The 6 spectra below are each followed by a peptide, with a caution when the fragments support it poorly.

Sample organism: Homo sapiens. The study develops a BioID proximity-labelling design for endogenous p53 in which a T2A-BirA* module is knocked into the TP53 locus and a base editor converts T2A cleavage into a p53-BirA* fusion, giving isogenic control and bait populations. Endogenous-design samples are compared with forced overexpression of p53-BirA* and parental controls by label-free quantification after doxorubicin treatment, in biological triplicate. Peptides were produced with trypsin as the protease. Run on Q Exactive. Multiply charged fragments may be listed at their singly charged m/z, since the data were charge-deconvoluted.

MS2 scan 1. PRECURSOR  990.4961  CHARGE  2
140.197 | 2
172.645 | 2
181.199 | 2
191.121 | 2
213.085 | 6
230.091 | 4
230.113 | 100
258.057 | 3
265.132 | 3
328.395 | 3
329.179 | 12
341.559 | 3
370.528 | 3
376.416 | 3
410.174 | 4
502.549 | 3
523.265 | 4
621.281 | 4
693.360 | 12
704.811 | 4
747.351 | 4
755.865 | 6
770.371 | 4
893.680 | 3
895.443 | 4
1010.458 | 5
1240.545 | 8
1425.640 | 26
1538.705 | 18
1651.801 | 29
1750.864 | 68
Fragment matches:
- 230.113: y2
- 329.179: y3
- 410.174: b4
- 523.265: b5
- 693.360: b7
- 895.443: b9
- 1010.458: b10
- 1240.545: b12
- 1425.640: b14
- 1538.705: b15
- 1651.801: b16
- 1750.864: b17
- 213.085: y2-NH3
- 704.811: b14-NH3^2+
What it could be:
* ASHNIGIAMDTEQGLIVPN [99%]
Neutral mass: 1978.978 Da; Termini: one end was not made by the enzyme; Residues whose order the peaks leave open: A1-N4, G6-I7, A8-M9, T11-E12, Q13-G14, P18-N19

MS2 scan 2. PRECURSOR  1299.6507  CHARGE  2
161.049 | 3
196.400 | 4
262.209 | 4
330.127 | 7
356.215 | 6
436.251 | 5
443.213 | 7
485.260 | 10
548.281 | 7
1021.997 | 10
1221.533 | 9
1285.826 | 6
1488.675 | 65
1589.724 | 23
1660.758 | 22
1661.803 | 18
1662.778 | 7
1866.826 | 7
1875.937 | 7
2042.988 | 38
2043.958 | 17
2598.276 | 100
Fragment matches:
- 548.281: y5
- 1221.533: y10
- 1488.675: y13
- 1589.724: y14
- 1660.758: y15
- 2042.988: y19
- 1021.997: y19^2+
- 356.215: b3
- 485.260: b4
- 2598.276: parent
- 330.127: internal-EEA
- 443.213: internal-IEEA
What it could be:
* IIEEAPATIATPAVFEHMEQCAVK [90%]
Neutral mass: 2597.287 Da

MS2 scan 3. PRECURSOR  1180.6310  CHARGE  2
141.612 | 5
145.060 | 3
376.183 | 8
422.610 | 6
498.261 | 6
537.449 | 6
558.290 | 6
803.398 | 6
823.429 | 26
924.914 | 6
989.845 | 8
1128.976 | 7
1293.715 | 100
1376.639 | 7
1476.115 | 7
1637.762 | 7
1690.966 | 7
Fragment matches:
- 498.261: y5
- 823.429: y8
- 1293.715: y12
- 376.183: b3
What it could be:
* FEVLNYTSIPIFLPEVTIGAH [60%]
Neutral mass: 2359.247 Da

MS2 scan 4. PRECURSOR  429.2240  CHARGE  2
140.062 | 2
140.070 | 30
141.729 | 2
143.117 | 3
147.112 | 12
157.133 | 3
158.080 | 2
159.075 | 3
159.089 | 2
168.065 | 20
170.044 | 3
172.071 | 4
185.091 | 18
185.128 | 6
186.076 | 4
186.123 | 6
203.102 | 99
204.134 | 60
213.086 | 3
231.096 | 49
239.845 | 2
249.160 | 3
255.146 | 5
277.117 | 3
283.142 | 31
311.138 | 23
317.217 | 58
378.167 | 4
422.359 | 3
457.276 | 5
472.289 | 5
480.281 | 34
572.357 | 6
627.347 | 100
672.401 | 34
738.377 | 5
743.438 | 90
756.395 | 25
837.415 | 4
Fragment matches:
- 147.112: y1
- 204.134: y2
- 317.217: y3
- 480.281: y4
- 627.347: y5
- 756.395: y6
- 231.096: b2
- 378.167: b3
- 186.123: y2-H2O
- 738.377: y6-H2O
- 213.086: b2-H2O
- 203.102: a2
- 277.117: internal-EF
- 283.142: internal-FY-CO
- 311.138: internal-FY
What it could be:
* TEFYLGK [99%]
Neutral mass: 856.433 Da; Termini: one end was not made by the enzyme; Residues whose order the peaks leave open: none

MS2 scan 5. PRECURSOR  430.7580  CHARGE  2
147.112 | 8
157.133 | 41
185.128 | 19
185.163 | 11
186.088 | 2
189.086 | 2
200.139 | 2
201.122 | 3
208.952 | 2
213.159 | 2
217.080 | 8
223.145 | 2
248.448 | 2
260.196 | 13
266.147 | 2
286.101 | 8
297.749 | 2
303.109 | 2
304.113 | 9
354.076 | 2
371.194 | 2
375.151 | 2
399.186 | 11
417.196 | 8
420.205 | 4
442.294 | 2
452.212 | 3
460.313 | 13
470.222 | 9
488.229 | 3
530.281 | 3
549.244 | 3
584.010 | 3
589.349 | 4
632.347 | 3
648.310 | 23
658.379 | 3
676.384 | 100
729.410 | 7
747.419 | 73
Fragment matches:
- 147.112: y1
- 260.196: y2
- 460.313: y4
- 589.349: y5
- 676.384: y6
- 747.419: y7
- 185.128: b2
- 488.229: b5
- 442.294: y4-H2O
- 658.379: y6-H2O
- 729.410: y7-H2O
- 470.222: b5-H2O
- 157.133: a2
- 189.086: internal-SE-CO
- 201.122: internal-SL
- 217.080: internal-SE
- 286.101: internal-SES-H2O
- 304.113: internal-SES
- 375.151: internal-ASES
- 417.196: internal-SESL
What it could be:
* LASESLIK [99%]
Neutral mass: 859.501 Da; Termini: one end was not made by the enzyme; Residues whose order the peaks leave open: none

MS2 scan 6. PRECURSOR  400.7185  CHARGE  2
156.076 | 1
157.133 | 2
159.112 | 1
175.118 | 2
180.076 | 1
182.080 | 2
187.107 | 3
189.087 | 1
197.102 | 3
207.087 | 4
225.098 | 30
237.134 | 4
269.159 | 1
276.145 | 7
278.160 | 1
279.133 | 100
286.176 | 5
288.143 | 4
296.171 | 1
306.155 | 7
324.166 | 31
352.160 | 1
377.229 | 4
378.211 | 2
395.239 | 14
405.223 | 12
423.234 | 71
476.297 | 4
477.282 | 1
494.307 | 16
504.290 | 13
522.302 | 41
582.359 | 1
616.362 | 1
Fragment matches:
- 182.080: y1
- 279.133: y2
- 225.098: b2
- 324.166: b3
- 423.234: b4
- 522.302: b5
- 207.087: b2-H2O
- 306.155: b3-H2O
- 405.223: b4-H2O
- 504.290: b5-H2O
- 197.102: a2
- 296.171: a3
- 395.239: a4
- 494.307: a5
- 159.112: internal-SV-CO
- 187.107: internal-SV
- 286.176: internal-SVV
What it could be:
* HSVVVPY [98%]
Neutral mass: 799.422 Da; Termini: one end was not made by the enzyme; Residues whose order the peaks leave open: H1-S2